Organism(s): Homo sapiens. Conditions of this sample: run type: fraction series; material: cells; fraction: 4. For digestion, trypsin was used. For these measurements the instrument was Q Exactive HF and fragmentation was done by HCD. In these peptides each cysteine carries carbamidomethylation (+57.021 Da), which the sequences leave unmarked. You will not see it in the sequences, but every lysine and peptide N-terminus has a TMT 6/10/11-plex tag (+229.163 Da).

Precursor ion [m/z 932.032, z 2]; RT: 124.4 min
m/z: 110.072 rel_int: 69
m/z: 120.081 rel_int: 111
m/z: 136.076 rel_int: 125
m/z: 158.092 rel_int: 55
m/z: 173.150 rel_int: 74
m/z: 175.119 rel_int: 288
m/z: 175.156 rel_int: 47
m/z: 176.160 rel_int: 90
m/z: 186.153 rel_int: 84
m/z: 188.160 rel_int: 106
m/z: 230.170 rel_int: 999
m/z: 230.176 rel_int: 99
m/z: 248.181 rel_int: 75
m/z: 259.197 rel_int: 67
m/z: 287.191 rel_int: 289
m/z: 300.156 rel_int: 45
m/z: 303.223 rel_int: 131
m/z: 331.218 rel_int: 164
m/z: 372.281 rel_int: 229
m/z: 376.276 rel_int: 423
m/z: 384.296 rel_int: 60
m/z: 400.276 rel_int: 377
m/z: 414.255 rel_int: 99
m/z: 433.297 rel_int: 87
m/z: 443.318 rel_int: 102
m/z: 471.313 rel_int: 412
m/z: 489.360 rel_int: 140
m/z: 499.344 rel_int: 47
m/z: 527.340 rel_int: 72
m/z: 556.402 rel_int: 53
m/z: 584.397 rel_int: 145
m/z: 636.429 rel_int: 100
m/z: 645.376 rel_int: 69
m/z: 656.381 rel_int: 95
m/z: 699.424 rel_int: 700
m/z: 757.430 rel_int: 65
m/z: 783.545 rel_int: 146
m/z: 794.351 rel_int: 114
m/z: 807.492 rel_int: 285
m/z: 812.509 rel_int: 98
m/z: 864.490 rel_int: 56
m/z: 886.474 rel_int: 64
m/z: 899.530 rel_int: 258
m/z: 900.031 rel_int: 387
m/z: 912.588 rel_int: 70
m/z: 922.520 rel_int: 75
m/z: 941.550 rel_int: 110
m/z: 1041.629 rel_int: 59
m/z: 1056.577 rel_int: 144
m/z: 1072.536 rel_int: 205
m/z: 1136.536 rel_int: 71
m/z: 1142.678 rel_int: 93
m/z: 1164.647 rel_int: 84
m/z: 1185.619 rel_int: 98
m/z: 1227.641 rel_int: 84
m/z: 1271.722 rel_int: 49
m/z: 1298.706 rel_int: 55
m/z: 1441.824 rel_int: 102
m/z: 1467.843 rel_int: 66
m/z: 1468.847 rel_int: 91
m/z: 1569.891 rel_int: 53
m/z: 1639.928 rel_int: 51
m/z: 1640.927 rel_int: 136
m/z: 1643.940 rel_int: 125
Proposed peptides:
  GLALDLEDGNFLK (confidence 0.99)
Modifications: only the fixed ones; Formula: C79[13C]8H141N17[15N]2O25; Bonds covered: 11 of 12; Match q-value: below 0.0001; Protein match: 5'-nucleotidase domain-containing protein 1 (NT5DC1, Q5TFE4); Residues: 65-77; Order taken from the database: G9-N10
Fragment ions:
m/z: 110.072 rel_int: 69 ann: unassigned
m/z: 120.081 rel_int: 111 ann: imm(F)
m/z: 136.076 rel_int: 125 ann: unassigned
m/z: 158.092 rel_int: 55 ann: unassigned
m/z: 173.150 rel_int: 74 ann: unassigned
m/z: 175.119 rel_int: 288 ann: unassigned
m/z: 175.156 rel_int: 47 ann: unassigned
m/z: 176.160 rel_int: 90 ann: unassigned
m/z: 186.153 rel_int: 84 ann: unassigned
m/z: 188.160 rel_int: 106 ann: unassigned
m/z: 230.170 rel_int: 999 ann: intact tag
m/z: 230.176 rel_int: 99 ann: unassigned
m/z: 248.181 rel_int: 75 ann: unassigned
m/z: 259.197 rel_int: 67 ann: a1
m/z: 287.191 rel_int: 289 ann: b1
m/z: 300.156 rel_int: 45 ann: int. ALD
m/z: 303.223 rel_int: 131 ann: unassigned
m/z: 331.218 rel_int: 164 ann: unassigned
m/z: 372.281 rel_int: 229 ann: a2
m/z: 376.276 rel_int: 423 ann: y1
m/z: 384.296 rel_int: 60 ann: unassigned
m/z: 400.276 rel_int: 377 ann: b2
m/z: 414.255 rel_int: 99 ann: unassigned
m/z: 433.297 rel_int: 87 ann: unassigned
m/z: 443.318 rel_int: 102 ann: a3
m/z: 471.313 rel_int: 412 ann: b3
m/z: 489.360 rel_int: 140 ann: y2
m/z: 499.344 rel_int: 47 ann: unassigned
m/z: 527.340 rel_int: 72 ann: unassigned
m/z: 556.402 rel_int: 53 ann: a4
m/z: 584.397 rel_int: 145 ann: b4
m/z: 636.429 rel_int: 100 ann: y3
m/z: 645.376 rel_int: 69 ann: unassigned
m/z: 656.381 rel_int: 95 ann: unassigned
m/z: 699.424 rel_int: 700 ann: b5
m/z: 757.430 rel_int: 65 ann: unassigned
m/z: 783.545 rel_int: 146 ann: unassigned
m/z: 794.351 rel_int: 114 ann: unassigned
m/z: 807.492 rel_int: 285 ann: y5
m/z: 812.509 rel_int: 98 ann: b6
m/z: 864.490 rel_int: 56 ann: unassigned
m/z: 886.474 rel_int: 64 ann: unassigned
m/z: 899.530 rel_int: 258 ann: unassigned
m/z: 900.031 rel_int: 387 ann: unassigned
m/z: 912.588 rel_int: 70 ann: unassigned
m/z: 922.520 rel_int: 75 ann: y6
m/z: 941.550 rel_int: 110 ann: b7
m/z: 1041.629 rel_int: 59 ann: unassigned
m/z: 1056.577 rel_int: 144 ann: b8
m/z: 1072.536 rel_int: 205 ann: unassigned
m/z: 1136.536 rel_int: 71 ann: unassigned
m/z: 1142.678 rel_int: 93 ann: unassigned
m/z: 1164.647 rel_int: 84 ann: y8
m/z: 1185.619 rel_int: 98 ann: unassigned
m/z: 1227.641 rel_int: 84 ann: b10
m/z: 1271.722 rel_int: 49 ann: unassigned
m/z: 1298.706 rel_int: 55 ann: unassigned
m/z: 1441.824 rel_int: 102 ann: unassigned
m/z: 1467.843 rel_int: 66 ann: unassigned
m/z: 1468.847 rel_int: 91 ann: unassigned
m/z: 1569.891 rel_int: 53 ann: unassigned
m/z: 1639.928 rel_int: 51 ann: unassigned
m/z: 1640.927 rel_int: 136 ann: unassigned
m/z: 1643.940 rel_int: 125 ann: unassigned